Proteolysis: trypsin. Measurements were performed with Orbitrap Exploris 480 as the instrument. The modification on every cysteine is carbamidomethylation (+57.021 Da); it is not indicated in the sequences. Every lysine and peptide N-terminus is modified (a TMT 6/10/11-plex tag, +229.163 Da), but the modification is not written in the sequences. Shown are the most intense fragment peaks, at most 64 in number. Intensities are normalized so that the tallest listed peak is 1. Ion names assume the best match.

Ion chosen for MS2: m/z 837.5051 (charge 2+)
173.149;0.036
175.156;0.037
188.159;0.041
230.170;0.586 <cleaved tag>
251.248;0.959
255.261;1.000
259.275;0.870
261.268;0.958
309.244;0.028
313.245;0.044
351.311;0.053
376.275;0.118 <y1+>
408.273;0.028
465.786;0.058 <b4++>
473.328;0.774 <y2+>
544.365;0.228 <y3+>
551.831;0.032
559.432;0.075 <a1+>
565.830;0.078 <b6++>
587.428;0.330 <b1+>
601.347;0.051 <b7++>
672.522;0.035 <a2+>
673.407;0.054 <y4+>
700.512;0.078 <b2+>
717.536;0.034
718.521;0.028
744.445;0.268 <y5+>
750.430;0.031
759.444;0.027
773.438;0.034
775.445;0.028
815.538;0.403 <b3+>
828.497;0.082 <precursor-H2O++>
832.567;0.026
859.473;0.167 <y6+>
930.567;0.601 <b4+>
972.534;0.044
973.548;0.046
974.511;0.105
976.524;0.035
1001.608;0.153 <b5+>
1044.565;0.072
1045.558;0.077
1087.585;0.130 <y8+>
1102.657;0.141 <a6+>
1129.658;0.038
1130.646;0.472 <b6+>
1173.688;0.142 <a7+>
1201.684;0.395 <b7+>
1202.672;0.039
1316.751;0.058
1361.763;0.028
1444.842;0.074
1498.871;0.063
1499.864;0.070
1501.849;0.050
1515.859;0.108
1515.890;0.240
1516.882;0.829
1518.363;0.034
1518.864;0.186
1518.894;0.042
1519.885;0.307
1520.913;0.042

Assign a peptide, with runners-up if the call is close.
KLN(+0.98)DAQ(+0.98)APK, probability 99%

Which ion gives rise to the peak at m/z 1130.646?
Identity of m/z 1130.646: b6+ - the first 6 residues (KLNDAQ), charge 1+.

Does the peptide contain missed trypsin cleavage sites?
The enzyme failed to cut after K1, giving a count of 1.

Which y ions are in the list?
y1, y2, y3, y4, y5, y6 and y8.